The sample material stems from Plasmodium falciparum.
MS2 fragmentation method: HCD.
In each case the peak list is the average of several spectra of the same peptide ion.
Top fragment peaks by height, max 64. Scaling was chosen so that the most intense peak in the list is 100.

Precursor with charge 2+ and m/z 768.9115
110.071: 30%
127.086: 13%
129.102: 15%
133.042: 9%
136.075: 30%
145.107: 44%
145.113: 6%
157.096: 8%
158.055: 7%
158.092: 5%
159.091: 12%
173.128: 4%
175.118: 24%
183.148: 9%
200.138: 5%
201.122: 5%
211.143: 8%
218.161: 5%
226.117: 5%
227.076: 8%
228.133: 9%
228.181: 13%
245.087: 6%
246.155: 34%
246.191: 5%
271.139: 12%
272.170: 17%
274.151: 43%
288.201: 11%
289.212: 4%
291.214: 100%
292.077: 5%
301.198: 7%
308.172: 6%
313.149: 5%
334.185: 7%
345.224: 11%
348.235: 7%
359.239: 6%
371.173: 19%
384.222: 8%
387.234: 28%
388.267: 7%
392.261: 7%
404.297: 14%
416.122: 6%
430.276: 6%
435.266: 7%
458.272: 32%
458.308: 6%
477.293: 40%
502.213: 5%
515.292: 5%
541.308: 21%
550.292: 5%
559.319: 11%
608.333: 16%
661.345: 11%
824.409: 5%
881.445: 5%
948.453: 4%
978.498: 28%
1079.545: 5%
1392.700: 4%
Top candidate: [iTRAQ4plex]-ELATPLC[Carbamidomethyl]MWK[iTRAQ4plex] (firm)
Modified residues: an iTRAQ 4-plex tag on the N-terminus, carbamidomethylation on C7 and an iTRAQ 4-plex tag on K10
Molecular formula: C64[13C]6H113N15[15N]2O17S2
Calculated mass: 1535.8084 Da
Matched intensity: 56%
Backbone bonds with an ion: 8 of 9
Peak labels:
Imm-C(cam): 133.042
whole tag: 145.107
Imm-W: 159.091
internal-PL-CO: 183.148
internal-PL: 211.143
a1: 246.155
b1: 274.151
y1: 291.214
internal-C[Carbamidomethyl]M: 292.077
a2: 359.239
internal-PLC[Carbamidomethyl]: 371.173
b2: 387.234
a3: 430.276
b3: 458.272
y2: 477.293
internal-PLC[Carbamidomethyl]M: 502.213
b4-H2O: 541.308
b4: 559.319
y3: 608.333
y5: 881.445
y6: 978.498
y7: 1079.545